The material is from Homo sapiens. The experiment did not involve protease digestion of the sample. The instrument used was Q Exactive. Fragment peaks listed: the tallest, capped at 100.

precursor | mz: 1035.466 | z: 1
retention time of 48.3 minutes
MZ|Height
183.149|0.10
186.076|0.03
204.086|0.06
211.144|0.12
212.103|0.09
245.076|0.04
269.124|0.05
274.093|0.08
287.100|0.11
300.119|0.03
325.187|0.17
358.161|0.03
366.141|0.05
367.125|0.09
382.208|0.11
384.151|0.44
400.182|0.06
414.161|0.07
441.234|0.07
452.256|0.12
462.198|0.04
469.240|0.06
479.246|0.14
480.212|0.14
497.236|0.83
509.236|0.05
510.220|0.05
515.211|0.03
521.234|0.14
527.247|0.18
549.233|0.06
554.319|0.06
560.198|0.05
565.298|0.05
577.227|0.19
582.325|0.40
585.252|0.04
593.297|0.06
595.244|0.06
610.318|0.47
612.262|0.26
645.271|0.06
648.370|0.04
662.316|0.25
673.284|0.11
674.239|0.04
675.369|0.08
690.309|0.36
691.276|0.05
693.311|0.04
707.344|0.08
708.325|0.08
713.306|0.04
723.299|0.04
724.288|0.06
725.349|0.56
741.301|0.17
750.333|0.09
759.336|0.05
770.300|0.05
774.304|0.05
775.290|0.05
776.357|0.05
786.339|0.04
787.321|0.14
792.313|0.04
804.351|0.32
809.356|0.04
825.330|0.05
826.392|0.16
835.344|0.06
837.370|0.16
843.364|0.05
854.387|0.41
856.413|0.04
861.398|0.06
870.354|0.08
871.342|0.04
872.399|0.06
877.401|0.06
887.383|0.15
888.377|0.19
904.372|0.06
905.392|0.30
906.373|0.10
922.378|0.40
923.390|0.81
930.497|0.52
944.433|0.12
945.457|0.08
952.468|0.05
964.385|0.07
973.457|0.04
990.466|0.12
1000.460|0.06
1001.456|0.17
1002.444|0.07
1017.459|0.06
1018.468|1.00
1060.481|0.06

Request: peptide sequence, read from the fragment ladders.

The 1+ precursor ion, m/z 1035.466, has neutral mass 1034.459 Da.

Series: b; read from: N-terminus; start: a proton (1.007):
b2 211.144: +210.137 = tentatively L/I + P, order unknown
b3 325.187: +114.043 = N
b4 382.208: +57.021 = G
b5 497.236: +115.028 = D
b6 610.318: +113.082 = L/I
b7 725.349: +115.031 = D
b8 854.387: +129.038 = E
From the end of the b ladder to the whole peptide (MH+, less water): 163.07 = Y

So far the sequence reads (210.137 Da)NGDLDEY, with masses in place of the unread parts. Leu and Ile weigh the same, so both are written L.

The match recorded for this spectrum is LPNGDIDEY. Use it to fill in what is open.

210.137: LP, 210.137 by calculation
The peptide's calculated mass is 1034.456 Da.

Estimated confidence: 0.99
Fragment annotation:
825.330 y7
922.378 y8
211.144 b2
325.187 b3
382.208 b4
497.236 b5
610.318 b6
725.349 b7
854.387 b8
904.372 y8-H2O
480.212 b5-NH3
593.297 b6-NH3
708.325 b7-NH3
837.370 b8-NH3
183.149 a2
469.240 a5
582.325 a6
826.392 a8
1017.459 p-H2O
269.124 int PNG
287.100 int NGD
358.161 int IDE
384.151 int PNGD
400.182 int NGDI
612.262 int PNGDID